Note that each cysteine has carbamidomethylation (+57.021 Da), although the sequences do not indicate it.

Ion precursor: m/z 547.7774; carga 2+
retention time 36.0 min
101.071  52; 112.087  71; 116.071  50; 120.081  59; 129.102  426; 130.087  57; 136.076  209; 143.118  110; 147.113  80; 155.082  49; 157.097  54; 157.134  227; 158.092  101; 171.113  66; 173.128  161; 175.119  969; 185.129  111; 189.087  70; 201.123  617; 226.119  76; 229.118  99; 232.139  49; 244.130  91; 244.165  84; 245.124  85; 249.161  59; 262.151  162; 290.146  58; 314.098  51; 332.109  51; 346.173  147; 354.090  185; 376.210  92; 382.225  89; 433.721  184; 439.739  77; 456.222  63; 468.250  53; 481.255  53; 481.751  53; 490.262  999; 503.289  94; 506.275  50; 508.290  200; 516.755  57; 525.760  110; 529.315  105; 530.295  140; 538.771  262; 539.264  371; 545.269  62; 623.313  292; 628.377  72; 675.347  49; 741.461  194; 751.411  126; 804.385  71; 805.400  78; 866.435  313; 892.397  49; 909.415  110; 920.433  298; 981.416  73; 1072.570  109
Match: DIDKDGLYR
Est. probability: 0.99
Could also be: nothing close
Elemental formula: C47H75N13O17
Share of listed intensity explained: 58%
Bond coverage: 6 of 8
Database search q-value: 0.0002
Precursor neutral mass: 1093.540 Da
Residues the ladder does not order: G6-Y8
Annotated peaks: 112.09: R-NH3 immonium, 136.08: Y immonium, 143.12: internal GL-CO, 158.09: y1-NH3, 171.11: internal GL, 175.12: y1, 201.12: a2, 229.12: b2, 244.13: internal DK, 376.21: y6++, 433.72: y7++, 481.26: y8-H2O++, 481.75: y8-NH3++, 490.26: y8++, 508.29: y4, 538.77: precursor-H2O++, 539.26: precursor-NH3++, 623.31: y5, 751.41: y6, 866.44: y7, 920.43: b8

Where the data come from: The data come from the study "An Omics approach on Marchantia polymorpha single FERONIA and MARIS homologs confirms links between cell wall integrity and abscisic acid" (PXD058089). Species sampled: Marchantia polymorpha. Experimental condition: run type: fraction series; material: thallus with rhizoids; pooled conditions: Tak-1, Tak-2, Mpfer-1, Mpmri-1; extract: strong cation exchange fractionation; fraction: SCX fraction 6. Digestion enzyme: trypsin. The instrument in this experiment was Q Exactive Plus; ions were fragmented by HCD.